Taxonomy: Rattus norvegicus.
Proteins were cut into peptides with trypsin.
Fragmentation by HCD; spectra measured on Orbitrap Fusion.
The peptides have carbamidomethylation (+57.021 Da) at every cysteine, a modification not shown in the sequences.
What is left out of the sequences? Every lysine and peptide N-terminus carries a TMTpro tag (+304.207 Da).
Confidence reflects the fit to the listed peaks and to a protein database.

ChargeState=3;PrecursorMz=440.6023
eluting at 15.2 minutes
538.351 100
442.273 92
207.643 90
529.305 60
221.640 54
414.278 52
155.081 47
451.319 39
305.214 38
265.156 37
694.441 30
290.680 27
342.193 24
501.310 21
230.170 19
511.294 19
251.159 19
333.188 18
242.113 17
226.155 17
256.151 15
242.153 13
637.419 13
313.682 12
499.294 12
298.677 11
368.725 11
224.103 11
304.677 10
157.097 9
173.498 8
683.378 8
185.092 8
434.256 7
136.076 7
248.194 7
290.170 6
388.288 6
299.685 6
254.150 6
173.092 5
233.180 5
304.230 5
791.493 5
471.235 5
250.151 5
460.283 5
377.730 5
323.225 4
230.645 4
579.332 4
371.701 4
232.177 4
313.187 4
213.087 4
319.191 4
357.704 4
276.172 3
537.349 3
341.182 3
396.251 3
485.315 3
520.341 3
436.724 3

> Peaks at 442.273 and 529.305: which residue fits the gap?
The step is 87.032; serine (S) has residue mass 87.032 and matches it.

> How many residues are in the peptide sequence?
Length: 7 residues.

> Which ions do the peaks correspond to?
538.351 y2, 442.273 b1, 529.305 b2, 221.640 b1^2+, 414.278 a1, 155.081 internal PG, 451.319 y1, 305.214 intact tag, 265.156 b2^2+, 694.441 y4, 342.193 b4^2+, 501.310 a2, 511.294 b2-H2O, 333.188 b4-H2O^2+, 242.113 internal SPG, 256.151 b2-H2O^2+, 637.419 y3, 313.682 b3^2+, 224.103 internal SPG-H2O, 304.677 b3-H2O^2+, 157.097 internal GV, 683.378 b4, 185.092 internal SP, 254.150 internal PGV, 791.493 y5, 341.182 internal SPGV, 396.251 y5^2+, 520.341 y2-H2O

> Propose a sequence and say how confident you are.
1) HSPGVSK - 99%

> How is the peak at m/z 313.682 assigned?
m/z 313.682 = b3^2+; the first 3 residues (HSP), charge 2+.

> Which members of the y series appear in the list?
y1, y2, y3, y4 and y5.

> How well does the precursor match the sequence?
That is an error of -0.3 ppm, since the calculated m/z is 440.6024.